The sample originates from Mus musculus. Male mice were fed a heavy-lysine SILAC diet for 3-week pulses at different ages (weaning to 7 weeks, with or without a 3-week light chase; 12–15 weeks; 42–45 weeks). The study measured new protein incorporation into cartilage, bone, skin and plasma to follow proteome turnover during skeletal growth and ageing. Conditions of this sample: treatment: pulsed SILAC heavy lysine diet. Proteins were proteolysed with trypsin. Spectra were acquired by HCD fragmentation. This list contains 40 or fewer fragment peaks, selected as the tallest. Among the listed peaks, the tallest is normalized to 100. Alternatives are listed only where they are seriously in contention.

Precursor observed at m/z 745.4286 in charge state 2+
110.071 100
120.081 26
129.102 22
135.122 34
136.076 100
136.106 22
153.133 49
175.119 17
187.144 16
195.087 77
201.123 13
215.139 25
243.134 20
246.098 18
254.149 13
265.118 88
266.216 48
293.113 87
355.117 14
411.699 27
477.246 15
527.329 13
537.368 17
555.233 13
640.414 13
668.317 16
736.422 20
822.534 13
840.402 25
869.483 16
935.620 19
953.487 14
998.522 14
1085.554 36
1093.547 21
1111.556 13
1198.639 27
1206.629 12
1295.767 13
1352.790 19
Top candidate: HGC(cam)TVLTALGTILK(+6) (confident)
Elemental formula: C59[13C]6H114N18O19S
Theoretical neutral mass: 1488.8430 Da
Precursor error: -0.2 ppm
Intensity explained: 56%
Cleavages seen: 10 of 13
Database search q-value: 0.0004
Taxon: Mus musculus
Observed mass: 1488.843 Da
Order not fixed by the main ion series: T4-V5, T7-A8, G10-T11
Identified fragments: {"153.13": "y1", "266.22": "y2", "537.37": "y5", "822.53": "y8", "935.62": "y9", "1295.77": "y12", "1352.79": "y13", "195.09": "b2", "355.12": "b3", "555.23": "b5", "668.32": "b6", "840.40": "b8", "953.49": "b9", "477.25": "b9^2", "1111.56": "b11", "135.12": "y1-18", "136.11": "y1-17", "411.70": "b8-18^2", "1093.55": "b11-18", "1206.63": "b12-18", "736.42": "p-18^2", "187.14": "internal LT-28", "201.12": "internal TV", "215.14": "internal LT", "110.07": "Imm-H"}